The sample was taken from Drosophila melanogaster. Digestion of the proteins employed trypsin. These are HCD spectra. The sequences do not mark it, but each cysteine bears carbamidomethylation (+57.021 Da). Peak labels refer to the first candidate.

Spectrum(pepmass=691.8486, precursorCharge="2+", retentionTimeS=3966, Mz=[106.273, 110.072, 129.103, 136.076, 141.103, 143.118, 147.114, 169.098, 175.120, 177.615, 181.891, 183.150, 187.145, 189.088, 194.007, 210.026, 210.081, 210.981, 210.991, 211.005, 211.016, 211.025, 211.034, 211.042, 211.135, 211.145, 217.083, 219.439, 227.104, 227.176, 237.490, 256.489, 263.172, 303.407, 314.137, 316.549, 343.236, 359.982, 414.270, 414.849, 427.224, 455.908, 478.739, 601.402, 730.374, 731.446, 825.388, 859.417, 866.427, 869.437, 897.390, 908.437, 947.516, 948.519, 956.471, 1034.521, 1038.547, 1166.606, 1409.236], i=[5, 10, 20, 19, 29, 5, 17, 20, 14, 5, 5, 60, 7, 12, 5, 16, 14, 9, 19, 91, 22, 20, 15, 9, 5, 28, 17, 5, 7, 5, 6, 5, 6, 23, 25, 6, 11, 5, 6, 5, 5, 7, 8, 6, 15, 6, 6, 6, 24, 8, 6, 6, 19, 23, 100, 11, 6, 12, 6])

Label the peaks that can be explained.
y1 +K at 147.11; y3 +PV at 343.24; y4 +A at 414.27; y7 +SND at 730.37; y8 +E at 859.42; y9 +P at 956.47; y9^2 at 478.74; y11 +PI at 1166.61; b2 +SE at 217.08; b3 +P at 314.14; b4 +I at 427.22; y1-H2O at 129.10; a2 at 189.09

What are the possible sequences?
SEPIPESNDAPVK, 99%